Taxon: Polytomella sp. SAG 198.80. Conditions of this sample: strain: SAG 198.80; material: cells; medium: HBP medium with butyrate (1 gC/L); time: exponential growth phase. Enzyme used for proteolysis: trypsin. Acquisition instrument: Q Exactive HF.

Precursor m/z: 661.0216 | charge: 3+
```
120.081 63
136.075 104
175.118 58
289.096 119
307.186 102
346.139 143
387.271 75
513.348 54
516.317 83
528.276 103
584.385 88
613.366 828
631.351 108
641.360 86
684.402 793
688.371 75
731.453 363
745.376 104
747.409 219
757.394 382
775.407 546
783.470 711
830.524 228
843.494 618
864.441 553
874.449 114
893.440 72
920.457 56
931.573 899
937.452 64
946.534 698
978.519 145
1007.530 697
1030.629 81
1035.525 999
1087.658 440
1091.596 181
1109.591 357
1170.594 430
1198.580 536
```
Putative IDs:
* FRDLVGSPYYVAPEVLR 0.99
Chemical formula: C93H141N23O25; Mass error: -2.0 ppm; Bonds covered: 11 of 16; Measured neutral mass: 1980.043 Da; Residues whose order the peaks leave open: F1-V5, V15-L16
Peak assignments: 175.118 is y_1, 387.271 is y_3, 516.317 is y_4, 613.366 is y_5, 307.186 is y_5++, 684.402 is y_6, 783.470 is y_7, 946.534 is y_8, 1109.591 is y_9, 631.351 is b_5, 688.371 is b_6, 775.407 is b_7, 1035.525 is b_9, 1198.580 is b_10, 757.394 is b_7-H2O, 747.409 is a_7, 1007.530 is a_9, 1170.594 is a_10, 120.081 is immonium F, 136.075 is immonium Y